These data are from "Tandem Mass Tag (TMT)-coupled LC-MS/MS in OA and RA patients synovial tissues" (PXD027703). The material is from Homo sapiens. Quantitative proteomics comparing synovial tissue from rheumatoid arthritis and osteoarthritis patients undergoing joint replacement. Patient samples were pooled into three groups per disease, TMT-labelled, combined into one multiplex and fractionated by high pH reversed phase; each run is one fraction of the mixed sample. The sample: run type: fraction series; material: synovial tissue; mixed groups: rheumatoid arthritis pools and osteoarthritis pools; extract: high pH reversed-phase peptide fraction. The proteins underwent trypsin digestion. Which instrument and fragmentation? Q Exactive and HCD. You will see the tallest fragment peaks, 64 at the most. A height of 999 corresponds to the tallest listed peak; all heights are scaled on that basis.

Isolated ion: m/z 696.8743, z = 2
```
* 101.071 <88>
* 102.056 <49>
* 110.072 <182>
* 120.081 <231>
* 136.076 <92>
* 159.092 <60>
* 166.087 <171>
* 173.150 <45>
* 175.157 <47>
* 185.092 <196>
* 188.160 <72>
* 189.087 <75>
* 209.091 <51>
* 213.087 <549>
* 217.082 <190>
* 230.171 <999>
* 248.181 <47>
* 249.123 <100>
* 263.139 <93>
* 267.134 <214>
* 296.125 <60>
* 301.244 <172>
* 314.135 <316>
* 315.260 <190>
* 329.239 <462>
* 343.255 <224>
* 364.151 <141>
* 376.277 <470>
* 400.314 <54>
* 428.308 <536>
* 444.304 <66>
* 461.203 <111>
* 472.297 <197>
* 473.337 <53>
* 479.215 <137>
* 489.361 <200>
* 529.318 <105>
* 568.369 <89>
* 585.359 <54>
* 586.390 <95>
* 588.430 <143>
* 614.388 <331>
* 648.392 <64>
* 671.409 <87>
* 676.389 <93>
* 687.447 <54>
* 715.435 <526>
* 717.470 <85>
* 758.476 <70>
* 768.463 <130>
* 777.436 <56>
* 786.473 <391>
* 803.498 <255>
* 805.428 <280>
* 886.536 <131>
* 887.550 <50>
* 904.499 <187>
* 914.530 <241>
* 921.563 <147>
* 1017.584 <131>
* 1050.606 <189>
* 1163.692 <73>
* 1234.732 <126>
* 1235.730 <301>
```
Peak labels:
166.087  y1
267.134  y2
479.215  y4
329.239  b1
428.308  b2
614.388  b3
715.435  b4
786.473  b5
914.530  b6
249.123  y2-H2O
364.151  y3-H2O
461.203  y4-H2O
768.463  b5-H2O
301.244  a1
400.314  a2
586.390  a3
758.476  a5
886.536  a6
296.125  int. PDT-H2O
314.135  int. PDT
101.071  immonium Q
120.081  immonium F
159.092  immonium W
230.171  intact tag
What it could be:
  [+229.1629]-VVWTAQPDTF (confident, 99%)
Modifications: a TMT 6/10/11-plex tag on the N-terminus | Calculated monoisotopic mass: 1391.7288 Da | Precursor mass error: +3.8 ppm | Matched intensity: 50% | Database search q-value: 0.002 | Protein: Tenascin-X (TNXB, P22105) | Residues: 979-988 | Observed mass: 1391.734 Da | Order not shown by the fragments: P7-D8